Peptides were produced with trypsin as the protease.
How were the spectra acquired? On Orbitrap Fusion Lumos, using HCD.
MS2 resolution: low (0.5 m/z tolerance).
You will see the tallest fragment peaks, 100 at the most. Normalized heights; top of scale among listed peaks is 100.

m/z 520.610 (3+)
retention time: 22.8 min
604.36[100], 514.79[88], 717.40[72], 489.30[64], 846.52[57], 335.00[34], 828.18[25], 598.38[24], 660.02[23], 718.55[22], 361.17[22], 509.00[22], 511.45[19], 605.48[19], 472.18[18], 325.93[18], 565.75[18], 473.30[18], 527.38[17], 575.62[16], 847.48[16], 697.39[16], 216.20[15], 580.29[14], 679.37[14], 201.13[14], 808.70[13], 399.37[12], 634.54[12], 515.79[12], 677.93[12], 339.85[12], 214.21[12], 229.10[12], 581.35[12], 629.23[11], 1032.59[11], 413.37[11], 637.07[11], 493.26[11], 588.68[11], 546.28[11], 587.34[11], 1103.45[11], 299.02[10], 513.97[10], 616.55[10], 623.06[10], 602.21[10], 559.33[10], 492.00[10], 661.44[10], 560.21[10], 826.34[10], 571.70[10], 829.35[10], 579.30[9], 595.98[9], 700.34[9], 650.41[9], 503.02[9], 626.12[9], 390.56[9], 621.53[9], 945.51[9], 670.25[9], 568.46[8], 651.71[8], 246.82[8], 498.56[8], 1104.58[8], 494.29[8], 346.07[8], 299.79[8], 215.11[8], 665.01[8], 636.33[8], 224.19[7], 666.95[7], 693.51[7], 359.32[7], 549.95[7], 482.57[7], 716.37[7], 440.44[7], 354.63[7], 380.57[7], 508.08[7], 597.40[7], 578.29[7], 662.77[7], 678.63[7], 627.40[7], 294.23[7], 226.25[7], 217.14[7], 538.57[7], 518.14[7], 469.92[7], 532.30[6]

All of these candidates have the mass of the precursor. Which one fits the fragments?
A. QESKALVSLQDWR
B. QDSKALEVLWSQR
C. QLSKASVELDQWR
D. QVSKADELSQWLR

Candidate C: QLSKASVELDQWR.

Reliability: firm
Identified fragments: 214.21 = a2, 224.19 = b2-H2O, 359.32 = y5^2, 361.17 = y2, 469.92 = b9-H2O^2, 489.30 = y3, 514.79 = precursor-H2O^3, 587.34 = y4-NH3, 597.40 = b6-H2O, 604.36 = y4, 605.48 = y4 isotope, 616.55 = y10^2, 660.02 = y11^2, 693.51 = b12^2, 700.34 = y5-NH3, 716.37 = y12^2, 717.40 = y5, 718.55 = y5 isotope, 846.52 = y6, 847.48 = y6 isotope, 945.51 = y7, 1032.59 = y8